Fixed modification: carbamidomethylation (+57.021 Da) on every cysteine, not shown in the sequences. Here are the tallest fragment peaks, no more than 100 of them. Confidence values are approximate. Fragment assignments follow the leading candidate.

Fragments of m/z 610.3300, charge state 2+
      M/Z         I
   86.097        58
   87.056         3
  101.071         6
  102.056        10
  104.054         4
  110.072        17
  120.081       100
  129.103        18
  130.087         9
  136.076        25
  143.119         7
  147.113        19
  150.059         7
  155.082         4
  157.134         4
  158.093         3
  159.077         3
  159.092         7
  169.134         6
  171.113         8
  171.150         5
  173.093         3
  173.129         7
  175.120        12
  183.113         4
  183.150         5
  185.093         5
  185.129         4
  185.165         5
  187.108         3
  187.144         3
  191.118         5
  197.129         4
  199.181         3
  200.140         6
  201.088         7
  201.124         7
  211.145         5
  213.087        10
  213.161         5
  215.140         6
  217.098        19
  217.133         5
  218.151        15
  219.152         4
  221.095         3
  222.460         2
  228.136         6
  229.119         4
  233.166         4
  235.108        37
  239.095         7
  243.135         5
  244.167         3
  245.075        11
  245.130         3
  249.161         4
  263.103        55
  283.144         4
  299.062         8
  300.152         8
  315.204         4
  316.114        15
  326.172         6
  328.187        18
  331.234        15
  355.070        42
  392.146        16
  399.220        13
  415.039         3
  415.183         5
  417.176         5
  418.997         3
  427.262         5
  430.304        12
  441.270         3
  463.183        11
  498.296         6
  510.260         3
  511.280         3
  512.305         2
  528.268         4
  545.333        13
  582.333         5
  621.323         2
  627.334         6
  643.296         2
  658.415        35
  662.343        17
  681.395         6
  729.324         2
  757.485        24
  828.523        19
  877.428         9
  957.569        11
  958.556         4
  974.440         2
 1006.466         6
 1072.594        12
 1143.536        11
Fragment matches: {"immonium L/I": 86.10, "immonium E": 102.06, "immonium F": 120.08, "y1-H2O": 129.10, "y1-NH3": 130.09, "int AV-CO": 143.12, "y1": 147.11, "int IA-CO": 157.13, "int AV": 171.11, "int EA-CO": 173.09, "int IA": 185.13, "int VL-CO": 185.17, "y2-H2O": 200.14, "int EA": 201.09, "y2-NH3": 201.12, "int VL": 213.16, "y2": 218.15, "int LD": 229.12, "a2": 235.11, "b2": 263.10, "int DEA": 316.11, "int VLD": 328.19, "y3": 331.23, "b3": 392.15, "int DEAV": 415.18, "y4": 430.30, "int LDVI": 441.27, "b4": 463.18, "y5": 545.33, "y6": 658.42, "y7": 757.49, "y8": 828.52, "y9": 957.57, "y10": 1072.59}
Ranking:
#1 FDEAVLDVIAK	firm
Mods: none
Formula: C56H90N12O18
Monoisotopic mass: 1218.6496 Da
Precursor mass error: -3.4 ppm
Matched intensity: 58%
Bonds covered: 10 of 10
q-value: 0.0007
Source protein: Isocitrate lyase (SMACR_04370, A0A8S8ZJP5)
Position in protein: 317-327
Precursor neutral mass: 1218.645 Da
Residues whose order the peaks leave open: none

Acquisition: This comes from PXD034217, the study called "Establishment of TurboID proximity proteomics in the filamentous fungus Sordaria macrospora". Taxon: Sordaria macrospora. The protease used was trypsin. Instrument for these spectra: Q Exactive HF. Peaks come from MaxQuant's processed lists, in which most multiply charged fragments are given as 1+.